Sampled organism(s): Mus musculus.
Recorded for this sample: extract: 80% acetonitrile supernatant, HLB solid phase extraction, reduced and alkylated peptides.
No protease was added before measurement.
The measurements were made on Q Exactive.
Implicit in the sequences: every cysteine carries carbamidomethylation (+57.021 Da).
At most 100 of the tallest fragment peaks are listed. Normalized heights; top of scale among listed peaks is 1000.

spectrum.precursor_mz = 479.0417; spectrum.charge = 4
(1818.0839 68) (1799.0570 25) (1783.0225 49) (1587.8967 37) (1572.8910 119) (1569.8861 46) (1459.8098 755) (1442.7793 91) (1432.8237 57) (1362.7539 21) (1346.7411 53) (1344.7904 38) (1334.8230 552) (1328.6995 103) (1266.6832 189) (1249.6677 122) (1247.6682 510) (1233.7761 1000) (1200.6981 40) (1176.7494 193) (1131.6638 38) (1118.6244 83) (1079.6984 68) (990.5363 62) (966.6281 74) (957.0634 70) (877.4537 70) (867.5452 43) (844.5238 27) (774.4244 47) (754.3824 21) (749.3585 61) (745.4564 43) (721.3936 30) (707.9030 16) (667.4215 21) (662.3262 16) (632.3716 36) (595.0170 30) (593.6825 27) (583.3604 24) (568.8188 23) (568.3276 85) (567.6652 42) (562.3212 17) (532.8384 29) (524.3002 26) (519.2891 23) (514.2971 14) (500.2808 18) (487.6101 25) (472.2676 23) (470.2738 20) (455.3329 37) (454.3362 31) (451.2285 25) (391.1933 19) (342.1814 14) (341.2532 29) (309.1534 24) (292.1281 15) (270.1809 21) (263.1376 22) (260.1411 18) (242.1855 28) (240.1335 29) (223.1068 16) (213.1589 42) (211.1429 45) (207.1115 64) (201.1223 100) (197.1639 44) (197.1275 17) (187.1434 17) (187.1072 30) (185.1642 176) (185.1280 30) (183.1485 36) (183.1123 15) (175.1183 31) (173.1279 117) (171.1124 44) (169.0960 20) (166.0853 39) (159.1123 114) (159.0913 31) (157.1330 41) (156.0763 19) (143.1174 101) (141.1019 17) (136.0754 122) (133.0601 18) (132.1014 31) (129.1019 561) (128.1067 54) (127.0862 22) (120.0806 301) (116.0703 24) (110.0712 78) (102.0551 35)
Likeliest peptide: LVKIPLMKIKSMRENL, confident, 99%
Elemental formula: C86H157N23O21S2
Bonds covered: 11 of 15
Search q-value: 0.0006
Source protein: Pepsin A-5 (Pga5, Q9D106)
Residues: 16-31
Order not fixed by the main ion series: L1-V2, M12-N15
Fragment annotation: 102.0551 [Imm-E] | 132.1014 [y1+] | 185.1642 [a2+] | 213.1589 [b2+] | 341.2532 [b3+] | 342.1814 [int. PLM] | 454.3362 [b4+] | 567.6652 [y14+++] | 583.3604 [int. PLMKI] | 662.3262 [y5+] | 749.3585 [y6+] | 877.4537 [y7+] | 990.5363 [y8+] | 1118.6244 [y9+] | 1249.6677 [y10+] | 1362.7539 [y11+] | 1442.7793 [y12-NH3+] | 1459.8098 [y12+] | 1572.8910 [y13+] | 1783.0225 [y15-NH3+]